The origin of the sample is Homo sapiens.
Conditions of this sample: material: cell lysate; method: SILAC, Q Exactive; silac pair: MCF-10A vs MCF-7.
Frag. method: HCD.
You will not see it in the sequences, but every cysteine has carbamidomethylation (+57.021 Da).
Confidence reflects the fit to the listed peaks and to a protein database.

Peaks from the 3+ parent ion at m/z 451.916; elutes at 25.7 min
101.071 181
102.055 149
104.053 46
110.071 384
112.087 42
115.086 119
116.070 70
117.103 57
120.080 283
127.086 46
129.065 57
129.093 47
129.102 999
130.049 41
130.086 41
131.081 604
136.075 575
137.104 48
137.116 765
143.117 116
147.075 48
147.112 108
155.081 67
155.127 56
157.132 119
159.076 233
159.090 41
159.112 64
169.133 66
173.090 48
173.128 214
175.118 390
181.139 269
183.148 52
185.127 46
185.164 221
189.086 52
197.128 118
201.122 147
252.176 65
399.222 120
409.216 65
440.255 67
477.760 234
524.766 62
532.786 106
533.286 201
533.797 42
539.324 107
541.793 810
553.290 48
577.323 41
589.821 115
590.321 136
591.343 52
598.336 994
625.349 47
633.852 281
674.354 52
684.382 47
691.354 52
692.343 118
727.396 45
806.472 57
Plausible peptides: {"SAIQNRFKYAR": "high, 99%"}
Intensity explained: 49%; Bonds covered: 7 of 10; Source protein: ATP-citrate synthase (ACLY, P53396); Position in protein: 23-33; Protein's organism: Homo sapiens; Order not fixed by the main ion series: N5-R6, F7-K8, Y9-A10
Peak labels: Q immonium (101.071) | R-NH3 immonium (112.087) | F immonium (120.080) | a2 (131.081) | Y immonium (136.075) | AI-CO internal (157.132) | b2 (159.076) | y1 (175.118) | AI internal (185.127) | y3 (409.216) | y7++ (477.760) | y8-NH3++ (533.286) | y8++ (541.793) | y9-NH3++ (589.821) | b10++ (590.321) | y9++ (598.336) | y10-NH3++ (625.349) | y10++ (633.852) | y5 (684.382)